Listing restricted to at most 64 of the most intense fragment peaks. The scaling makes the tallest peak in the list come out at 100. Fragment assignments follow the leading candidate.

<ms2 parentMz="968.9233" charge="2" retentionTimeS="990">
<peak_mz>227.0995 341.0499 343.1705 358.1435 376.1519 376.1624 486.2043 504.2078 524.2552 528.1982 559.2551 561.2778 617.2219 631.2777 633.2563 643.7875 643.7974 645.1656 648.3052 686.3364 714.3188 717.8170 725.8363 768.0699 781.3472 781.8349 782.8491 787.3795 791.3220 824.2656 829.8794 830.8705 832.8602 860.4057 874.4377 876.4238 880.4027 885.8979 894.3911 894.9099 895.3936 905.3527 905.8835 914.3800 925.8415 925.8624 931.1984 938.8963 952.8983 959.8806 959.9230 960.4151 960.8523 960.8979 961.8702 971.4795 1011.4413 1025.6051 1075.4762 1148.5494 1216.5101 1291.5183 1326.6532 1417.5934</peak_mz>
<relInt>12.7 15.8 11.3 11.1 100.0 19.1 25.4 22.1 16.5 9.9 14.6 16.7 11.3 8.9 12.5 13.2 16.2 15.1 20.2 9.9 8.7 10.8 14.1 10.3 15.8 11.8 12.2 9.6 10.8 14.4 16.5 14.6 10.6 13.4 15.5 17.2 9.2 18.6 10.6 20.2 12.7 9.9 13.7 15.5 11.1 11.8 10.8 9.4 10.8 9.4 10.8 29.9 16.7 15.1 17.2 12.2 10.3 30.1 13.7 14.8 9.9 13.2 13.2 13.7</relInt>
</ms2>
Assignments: 376.1519 y3 +PEM | 504.2078 y4 +Q | 633.2563 y5 +E | 791.3220 y7 +SA | 561.2778 b4 | 648.3052 b5 +S | 1075.4762 b9 | 781.3472 b14²⁺ | 829.8794 b15²⁺ +P | 894.3911 b16²⁺ +E | 358.1435 y3-H2O | 486.2043 y4-H2O | 631.2777 b5-NH3 | 1216.5101 b11-NH3 | 643.7875 b12-H2O²⁺ | 959.9230 parent-H2O²⁺ | 960.4151 parent-NH3²⁺
Peptide call: QRFESPDSQASAEQPEM
Assignment confidence: 99%
Chemical formula: C79H121N23O32S
Precursor error: +2.7 ppm
Taxon: Mus musculus

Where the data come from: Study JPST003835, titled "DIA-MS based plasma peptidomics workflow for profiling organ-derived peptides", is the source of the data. The material is from Mus musculus. Conditions of this sample: material: pancreas; extract: endogenous peptide extract. The workflow contained no protease digestion step. Run on timsTOF HT.